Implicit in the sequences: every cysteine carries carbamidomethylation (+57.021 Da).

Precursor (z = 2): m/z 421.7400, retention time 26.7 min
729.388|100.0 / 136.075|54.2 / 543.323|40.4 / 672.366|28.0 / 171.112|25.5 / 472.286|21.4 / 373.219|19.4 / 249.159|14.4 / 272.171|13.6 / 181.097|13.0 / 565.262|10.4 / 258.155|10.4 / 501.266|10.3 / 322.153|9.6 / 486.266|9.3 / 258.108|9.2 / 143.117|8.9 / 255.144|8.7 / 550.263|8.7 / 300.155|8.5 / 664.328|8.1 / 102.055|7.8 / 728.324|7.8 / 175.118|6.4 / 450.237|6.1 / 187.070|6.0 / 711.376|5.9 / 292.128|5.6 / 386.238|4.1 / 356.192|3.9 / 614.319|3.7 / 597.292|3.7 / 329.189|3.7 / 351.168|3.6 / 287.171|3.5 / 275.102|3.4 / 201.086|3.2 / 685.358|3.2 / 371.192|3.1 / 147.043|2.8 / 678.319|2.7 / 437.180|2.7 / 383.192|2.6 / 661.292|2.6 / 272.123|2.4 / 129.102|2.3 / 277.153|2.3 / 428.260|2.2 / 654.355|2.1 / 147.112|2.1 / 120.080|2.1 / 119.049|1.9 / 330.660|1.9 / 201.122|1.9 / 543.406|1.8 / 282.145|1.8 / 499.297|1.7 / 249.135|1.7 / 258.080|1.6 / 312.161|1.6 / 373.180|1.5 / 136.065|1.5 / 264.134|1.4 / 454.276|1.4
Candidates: {"IGEAVTPR": "almost certain"}
Mods: none
Chemical formula: C36H63N11O12
Backbone bonds with an ion: 7 of 7
Protein match: proline--tRNA ligase (AXG93_2145s1010, A0A176W001)
Location: 91-98
Marked peaks:
102.055  imm E
143.117  a2
171.112  b2
175.118  y1
187.070  internal-GE
201.086  internal-EA
201.122  internal-VT
255.144  y2-NH3
258.108  internal-GEA
272.171  y2
282.145  b3-H2O
300.155  b3
356.192  y3-NH3
371.192  b4
373.219  y3
454.276  y4-H2O
472.286  y4
543.323  y5
654.355  y6-H2O
672.366  y6
711.376  y7-H2O
729.388  y7
Probably co-isolated: IYDVGM(ox)K [z=2] - y1 147.112, b2 277.153, y3 351.168, y4 450.237, y5 565.262, y6 728.324

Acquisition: Taxonomy: Marchantia polymorpha. Sample conditions: run type: fraction series; material: thallus with rhizoids; pooled conditions: Tak-1, Tak-2, Mpfer-1, Mpmri-1; extract: strong cation exchange fractionation; fraction: SCX fraction 6. enzyme=trypsin. MS2 spectra: HCD, acquired on Q Exactive Plus.